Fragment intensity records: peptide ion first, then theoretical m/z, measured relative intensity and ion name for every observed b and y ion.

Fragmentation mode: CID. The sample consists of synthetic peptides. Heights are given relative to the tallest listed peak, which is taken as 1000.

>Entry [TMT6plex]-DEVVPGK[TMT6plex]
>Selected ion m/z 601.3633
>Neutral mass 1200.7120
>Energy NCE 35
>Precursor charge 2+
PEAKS
345.1971, Intensität 150 b1
376.2757, Intensität 130 y1
433.2972, Intensität 40 y2
474.2397, Intensität 300 b2
530.3500, Intensität 1000 y3
573.3082, Intensität 450 b3
629.4184, Intensität 260 y4
672.3766, Intensität 680 b4
728.4868, Intensität 130 y5
769.4293, Intensität 10 b5
826.4508, Intensität 20 b6
857.5294, Intensität 90 y6

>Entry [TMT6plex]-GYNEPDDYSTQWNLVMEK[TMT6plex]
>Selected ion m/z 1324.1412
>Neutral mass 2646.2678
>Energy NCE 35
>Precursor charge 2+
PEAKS
376.2757, Intensität 50 y1
450.2550, Intensität 50 b2
505.3183, Intensität 90 y2
564.2979, Intensität 120 b3
636.3588, Intensität 290 y3
693.3405, Intensität 400 b4
732.8895, Intensität 30 y10++
735.4272, Intensität 190 y4
790.3933, Intensität 30 b5
848.5113, Intensität 110 y5
905.4202, Intensität 490 b6
929.4482, Intensität 10 y13++
962.5542, Intensität 170 y6
1020.4471, Intensität 1000 b7
1148.6335, Intensität 180 y7
1183.5105, Intensität 150 b8
1270.5425, Intensität 70 b9
1276.6921, Intensität 130 y8
1371.5902, Intensität 40 b10
1377.7397, Intensität 90 y9
1464.7719, Intensität 160 y10
1499.6488, Intensität 140 b11
1627.8352, Intensität 620 y11
1685.7281, Intensität 60 b12
1742.8621, Intensität 280 y12
1799.7710, Intensität 60 b13
1912.8551, Intensität 90 b14
1954.9418, Intensität 260 y14

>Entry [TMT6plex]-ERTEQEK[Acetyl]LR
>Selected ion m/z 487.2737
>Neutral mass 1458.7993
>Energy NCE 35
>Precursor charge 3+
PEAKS
175.1190, Intensität 200 y1
229.6579, Intensität 190 y3++
258.1606, Intensität 180 b2++
288.2030, Intensität 140 y2
308.6844, Intensität 90 b3++
358.2085, Intensität 80 y5++
359.2128, Intensität 260 b1
373.2057, Intensität 340 b4++
437.2350, Intensität 170 b5++
458.3085, Intensität 470 y3
473.2536, Intensität 600 y7++
501.7563, Intensität 250 b6++
515.3139, Intensität 30 b2
551.3042, Intensität 160 y8++
586.8091, Intensität 570 b7++
587.3511, Intensität 1000 y4
616.3616, Intensität 100 b3
643.3511, Intensität 630 b8++
715.4097, Intensität 300 y5
745.4042, Intensität 40 b4
844.4523, Intensität 60 y6
945.5000, Intensität 40 y7
1002.5054, Intensität 40 b6
1172.6108, Intensität 20 b7

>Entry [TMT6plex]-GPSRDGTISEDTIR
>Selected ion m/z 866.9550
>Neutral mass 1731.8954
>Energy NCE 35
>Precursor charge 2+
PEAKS
287.1917, Intensität 21 b1
288.2030, Intensität 53 y2
389.2507, Intensität 766 y3
450.7405, Intensität 21 b7++
471.2765, Intensität 96 b3
496.2564, Intensität 32 y9++
504.2776, Intensität 340 y4
553.7698, Intensität 11 y10++
615.3198, Intensität 106 b10++
627.3776, Intensität 138 b4
631.8204, Intensität 21 y11++
633.3203, Intensität 32 y5
672.8333, Intensität 426 b11++
675.3364, Intensität 53 y12++
720.3522, Intensität 160 y6
723.8628, Intensität 287 y13++
742.4045, Intensität 862 b5
779.8992, Intensität 436 b13++
799.4260, Intensität 74 b6
833.4363, Intensität 149 y7
900.4736, Intensität 32 b7
991.5055, Intensität 894 y9
1013.5577, Intensität 53 b8
1100.5897, Intensität 11 b9
1106.5323, Intensität 213 y10
1229.6323, Intensität 245 b10
1344.6593, Intensität 1000 b11
1445.7069, Intensität 21 b12
1446.7183, Intensität 53 y13
1558.7910, Intensität 181 b13

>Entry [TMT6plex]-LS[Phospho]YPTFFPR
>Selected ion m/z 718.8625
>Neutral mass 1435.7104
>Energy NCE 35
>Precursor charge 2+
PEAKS
272.1717, Intensität 100 y2
343.2543, Intensität 180 b1
419.2401, Intensität 120 y3
510.2526, Intensität 100 b2
547.7390, Intensität 30 y8++
566.3085, Intensität 60 y4
667.3562, Intensität 20 y5
673.3160, Intensität 60 b3
764.4090, Intensität 490 y6
927.4723, Intensität 1000 y7
1018.4848, Intensität 40 b6
1094.4707, Intensität 40 y8
1165.5532, Intensität 200 b7

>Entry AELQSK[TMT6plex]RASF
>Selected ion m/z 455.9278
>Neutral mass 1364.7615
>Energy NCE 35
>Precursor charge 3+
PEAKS
166.0863, Intensität 60 y1
201.0870, Intensität 130 b2
253.1183, Intensität 20 y2
314.1711, Intensität 40 b3
324.1554, Intensität 20 y3
419.2608, Intensität 50 y5++
442.2296, Intensität 40 b4
443.7634, Intensität 140 b6++
462.7769, Intensität 200 y6++
480.2565, Intensität 50 y4
521.8140, Intensität 70 b7++
526.8062, Intensität 230 y7++
529.2617, Intensität 10 b5
557.3325, Intensität 90 b8++
583.3481, Intensität 1000 y8++
600.8485, Intensität 170 b9++
647.8694, Intensität 50 y9++

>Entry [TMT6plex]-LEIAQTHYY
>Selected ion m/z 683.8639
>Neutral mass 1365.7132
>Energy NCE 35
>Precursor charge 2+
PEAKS
343.2543, Intensität 20 b1
345.1445, Intensität 80 y2
472.2969, Intensität 50 b2
482.2034, Intensität 80 y3
511.7953, Intensität 1000 b7++
512.7404, Intensität 280 y8++
583.2511, Intensität 40 y4
585.3809, Intensität 80 b3
656.4180, Intensität 100 b4
782.3468, Intensität 10 y6
784.4766, Intensität 120 b5
885.5243, Intensität 180 b6
1022.5832, Intensität 50 b7
1024.4734, Intensität 60 y8

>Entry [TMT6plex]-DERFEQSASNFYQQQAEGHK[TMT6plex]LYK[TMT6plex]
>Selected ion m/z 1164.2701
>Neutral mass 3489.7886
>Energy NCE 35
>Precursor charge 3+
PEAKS
345.1971, Intensität 10 b1
376.2757, Intensität 30 y1
474.2397, Intensität 10 b2
539.3391, Intensität 40 y2
573.8736, Intensität 20 y5++
602.3843, Intensität 80 y6++
630.3409, Intensität 10 b3
652.4232, Intensität 40 y3
666.9056, Intensität 20 y7++
697.3309, Intensität 30 b10++
702.4242, Intensität 40 y8++
766.4535, Intensität 10 y9++
770.8651, Intensität 20 b11++
777.4092, Intensität 20 b4
830.4828, Intensität 20 y10++
852.3968, Intensität 20 b12++
894.5121, Intensität 20 y11++
906.4518, Intensität 50 b5
916.4261, Intensität 40 b13++
976.0437, Intensität 30 y12++
980.4554, Intensität 20 b14++
1009.6810, Intensität 70 y4
1034.5105, Intensität 30 b6
1044.4846, Intensität 240 b15++
1049.5779, Intensität 1000 y13++
1080.0032, Intensität 30 b16++
1106.5994, Intensität 60 y14++
1121.5425, Intensität 60 b7
1144.5245, Intensität 50 b17++
1146.7400, Intensität 80 y5
1150.1154, Intensität 20 y15++
1185.6339, Intensität 10 y16++
1192.5796, Intensität 10 b8
1203.7614, Intensität 70 y6
1229.1500, Intensität 30 y17++
1241.5647, Intensität 30 b19++
1279.6116, Intensität 10 b9
1293.1793, Intensität 30 y18++
1332.8040, Intensität 40 y7
1357.7006, Intensität 10 y19++
1393.6545, Intensität 20 b10
1403.8411, Intensität 50 y8
1420.1936, Intensität 20 b20++
1431.2347, Intensität 20 y20++
1476.7357, Intensität 30 b21++
1531.8997, Intensität 10 y9
1540.7229, Intensität 10 b11
1558.2673, Intensität 50 b22++
1573.8066, Intensität 30 y22++
1659.9583, Intensität 70 y10
1703.7863, Intensität 20 b12
1831.8448, Intensität 10 b13